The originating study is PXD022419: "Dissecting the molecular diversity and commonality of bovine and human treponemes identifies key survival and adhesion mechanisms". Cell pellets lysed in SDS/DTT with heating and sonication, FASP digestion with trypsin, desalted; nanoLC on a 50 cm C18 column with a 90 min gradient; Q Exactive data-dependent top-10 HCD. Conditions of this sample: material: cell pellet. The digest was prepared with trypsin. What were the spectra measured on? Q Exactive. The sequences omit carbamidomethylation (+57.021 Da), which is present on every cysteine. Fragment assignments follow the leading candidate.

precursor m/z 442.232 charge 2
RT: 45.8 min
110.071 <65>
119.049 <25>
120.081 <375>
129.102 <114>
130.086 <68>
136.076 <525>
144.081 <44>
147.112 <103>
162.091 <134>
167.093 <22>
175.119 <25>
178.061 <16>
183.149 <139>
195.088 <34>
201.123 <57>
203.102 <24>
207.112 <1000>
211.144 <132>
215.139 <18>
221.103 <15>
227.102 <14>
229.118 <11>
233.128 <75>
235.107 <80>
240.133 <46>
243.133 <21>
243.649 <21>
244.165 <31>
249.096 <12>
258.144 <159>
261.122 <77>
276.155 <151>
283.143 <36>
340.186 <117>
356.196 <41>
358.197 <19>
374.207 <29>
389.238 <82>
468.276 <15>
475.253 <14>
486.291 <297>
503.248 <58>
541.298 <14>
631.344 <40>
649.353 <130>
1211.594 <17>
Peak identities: 120.081 (immonium F), 129.102 (y1-H2O), 130.086 (y1-NH3), 136.076 (immonium Y), 147.112 (y1), 183.149 (internal PL-CO), 207.112 (a2), 211.144 (internal PL), 215.139 (internal LE-CO), 233.128 (internal YP-CO), 235.107 (b2), 243.133 (internal LE), 243.649 (y4++), 258.144 (y2-H2O), 261.122 (internal YP), 276.155 (y2), 340.186 (internal PLE), 374.207 (internal YPL), 389.238 (y3), 468.276 (y4-H2O), 486.291 (y4), 503.248 (internal YPLE), 631.344 (y5-H2O), 649.353 (y5)
Peptide matches:
#1 SFYPLEK, secure
PTMs: none
Share of listed intensity explained: 84%
Backbone bonds with an ion: 5 of 6
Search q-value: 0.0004
Source protein: GumN family protein (HMPREF9195_02336, A0AA87TDW6)
Residues: 70-76
Order taken from the database: S1-F2